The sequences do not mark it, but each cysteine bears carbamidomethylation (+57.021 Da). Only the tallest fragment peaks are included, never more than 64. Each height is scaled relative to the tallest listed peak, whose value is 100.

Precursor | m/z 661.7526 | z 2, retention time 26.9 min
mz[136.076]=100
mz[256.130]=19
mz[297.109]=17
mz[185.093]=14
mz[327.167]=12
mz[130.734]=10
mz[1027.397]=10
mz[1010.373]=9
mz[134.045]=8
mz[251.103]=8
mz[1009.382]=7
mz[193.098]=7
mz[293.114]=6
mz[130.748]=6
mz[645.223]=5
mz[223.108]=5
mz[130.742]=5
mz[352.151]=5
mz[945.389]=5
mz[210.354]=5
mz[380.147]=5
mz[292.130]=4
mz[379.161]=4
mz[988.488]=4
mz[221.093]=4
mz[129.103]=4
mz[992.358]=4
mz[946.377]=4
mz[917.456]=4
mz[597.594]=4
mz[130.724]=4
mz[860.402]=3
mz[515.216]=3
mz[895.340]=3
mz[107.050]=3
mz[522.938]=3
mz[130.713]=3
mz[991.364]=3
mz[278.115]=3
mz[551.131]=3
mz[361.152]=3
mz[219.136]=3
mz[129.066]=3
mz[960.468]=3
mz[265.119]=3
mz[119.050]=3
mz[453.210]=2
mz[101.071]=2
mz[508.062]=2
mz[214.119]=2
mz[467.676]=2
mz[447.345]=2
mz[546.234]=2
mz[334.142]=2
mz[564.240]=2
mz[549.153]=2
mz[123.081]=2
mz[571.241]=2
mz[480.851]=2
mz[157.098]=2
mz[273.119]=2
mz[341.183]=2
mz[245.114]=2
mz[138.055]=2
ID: AGYSGQNSM[Oxidation]GGYD (0.99)
Modified residues: oxidation on M9 | Elemental formula: C53H75N15O23S | Theoretical neutral mass: 1321.4881 Da | Backbone bonds with an ion: 7 of 12 | From protein: Heterogeneous nuclear ribonucleoprotein F (HNRNPF, P52597) | Position in protein: 403-415 | Protein's organism: Homo sapiens | Order not fixed by the main ion series: A1-G2, G5-Q6, S8-G11
Fragment matches: y1 (134.045) | y2 (297.109) | y6 (645.223) | b2 (129.066) | b3 (292.130) | b4 (379.161) | b6 (564.240) | b4-H2O (361.152) | b6-H2O (546.234) | a2 (101.071) | internal-GY-CO (193.098) | internal-GY (221.093) | internal-YS-CO (223.108) | internal-YS (251.103) | internal-SGQ (273.119) | internal-GGY (278.115) | immonium Y (136.076)

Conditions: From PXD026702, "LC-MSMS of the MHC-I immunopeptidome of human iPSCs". Taxon: Homo sapiens. The sample: strain: Fibro-iPSC; material: cells; treatment: untreated; extract: MHC class I immunoprecipitation (W6/32). Proteolytic digestion was not part of the sample preparation. Mass spectrometer used: Q Exactive HF.